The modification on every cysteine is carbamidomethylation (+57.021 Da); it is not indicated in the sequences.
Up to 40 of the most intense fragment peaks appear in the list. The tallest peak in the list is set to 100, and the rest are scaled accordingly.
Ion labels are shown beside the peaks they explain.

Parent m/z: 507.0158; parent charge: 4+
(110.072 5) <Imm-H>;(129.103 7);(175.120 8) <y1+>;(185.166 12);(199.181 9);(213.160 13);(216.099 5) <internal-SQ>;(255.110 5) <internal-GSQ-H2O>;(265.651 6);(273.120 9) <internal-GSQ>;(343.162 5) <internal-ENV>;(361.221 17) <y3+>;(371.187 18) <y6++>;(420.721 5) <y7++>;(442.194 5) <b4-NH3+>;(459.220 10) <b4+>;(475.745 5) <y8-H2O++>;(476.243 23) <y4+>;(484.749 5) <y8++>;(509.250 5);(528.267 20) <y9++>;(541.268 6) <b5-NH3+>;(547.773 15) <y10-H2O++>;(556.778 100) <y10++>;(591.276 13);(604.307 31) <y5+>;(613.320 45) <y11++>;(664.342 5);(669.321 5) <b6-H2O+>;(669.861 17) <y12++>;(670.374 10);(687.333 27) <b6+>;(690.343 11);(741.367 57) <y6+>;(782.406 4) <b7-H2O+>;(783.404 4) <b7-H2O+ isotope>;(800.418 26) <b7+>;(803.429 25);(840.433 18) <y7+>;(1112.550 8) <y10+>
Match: SKENVELLGSQVHQDSVR, 99%
Calculated mass: 2024.0287 Da | Mass error: +2.7 ppm | Backbone bonds with an ion: 12 of 17 | Precursor neutral mass: 2024.034 Da

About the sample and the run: This sample is of Homo sapiens origin. The fragments were produced by HCD.